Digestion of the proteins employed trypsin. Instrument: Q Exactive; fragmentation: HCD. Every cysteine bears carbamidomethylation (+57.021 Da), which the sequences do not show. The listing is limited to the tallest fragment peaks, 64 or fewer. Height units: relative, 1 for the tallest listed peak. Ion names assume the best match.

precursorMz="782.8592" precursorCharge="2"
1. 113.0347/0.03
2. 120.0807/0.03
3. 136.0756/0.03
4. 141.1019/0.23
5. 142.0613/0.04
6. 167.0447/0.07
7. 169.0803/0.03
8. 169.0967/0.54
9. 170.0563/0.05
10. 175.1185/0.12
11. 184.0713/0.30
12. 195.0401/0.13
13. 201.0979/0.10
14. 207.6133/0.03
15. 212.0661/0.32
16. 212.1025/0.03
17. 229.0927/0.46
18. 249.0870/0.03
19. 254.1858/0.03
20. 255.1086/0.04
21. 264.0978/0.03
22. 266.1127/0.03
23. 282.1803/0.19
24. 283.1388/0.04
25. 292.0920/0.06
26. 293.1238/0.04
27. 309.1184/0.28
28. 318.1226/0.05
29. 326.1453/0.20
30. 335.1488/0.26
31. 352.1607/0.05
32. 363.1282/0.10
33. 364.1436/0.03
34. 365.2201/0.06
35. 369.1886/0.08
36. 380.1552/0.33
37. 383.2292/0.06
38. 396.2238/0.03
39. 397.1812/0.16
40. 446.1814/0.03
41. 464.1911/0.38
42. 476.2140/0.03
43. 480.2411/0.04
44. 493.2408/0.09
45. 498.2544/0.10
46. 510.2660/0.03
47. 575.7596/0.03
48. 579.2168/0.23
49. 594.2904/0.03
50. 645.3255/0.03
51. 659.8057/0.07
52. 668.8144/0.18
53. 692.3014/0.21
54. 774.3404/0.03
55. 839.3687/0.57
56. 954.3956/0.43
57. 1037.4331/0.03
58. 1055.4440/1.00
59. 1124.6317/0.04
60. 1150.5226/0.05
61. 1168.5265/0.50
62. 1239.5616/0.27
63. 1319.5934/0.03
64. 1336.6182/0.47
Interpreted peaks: 120.0807 -> immonium F | 141.1019 -> int PA-CO | 169.0967 -> int PA | 175.1185 -> y1 | 201.0979 -> a2 | 212.0661 -> b2-NH3 | 212.1025 -> int NP | 229.0927 -> b2 | 282.1803 -> int PAL | 283.1388 -> int NPA | 309.1184 -> b3-NH3 | 318.1226 -> y2-NH3 | 326.1453 -> b3 | 335.1488 -> y2 | 369.1886 -> a4 | 380.1552 -> b4-NH3 | 383.2292 -> int PALT | 396.2238 -> int NPAL | 397.1812 -> b4 | 446.1814 -> y3-H2O | 464.1911 -> y3 | 493.2408 -> b5-NH3 | 498.2544 -> int PALTD | 510.2660 -> b5 | 575.7596 -> y9-H2O^2 | 579.2168 -> y4 | 594.2904 -> b6-NH3 | 645.3255 -> int PALTDF | 659.8057 -> y11-H2O^2 | 668.8144 -> y11^2 | 692.3014 -> y5 | 774.3404 -> prec-NH3^2 | 839.3687 -> y6 | 954.3956 -> y7 | 1037.4331 -> y8-H2O | 1055.4440 -> y8 | 1150.5226 -> y9-H2O | 1168.5265 -> y9 | 1239.5616 -> y10 | 1319.5934 -> y11-NH3 | 1336.6182 -> y11
Candidate: NNPALTDFIDECR, 0.99
Chemical formula: C65H101N19O24S
Mass error: +3.3 ppm
Explained intensity: 87%
Bond coverage: 11 of 12
Precursor neutral mass: 1563.704 Da
Order taken from the database: none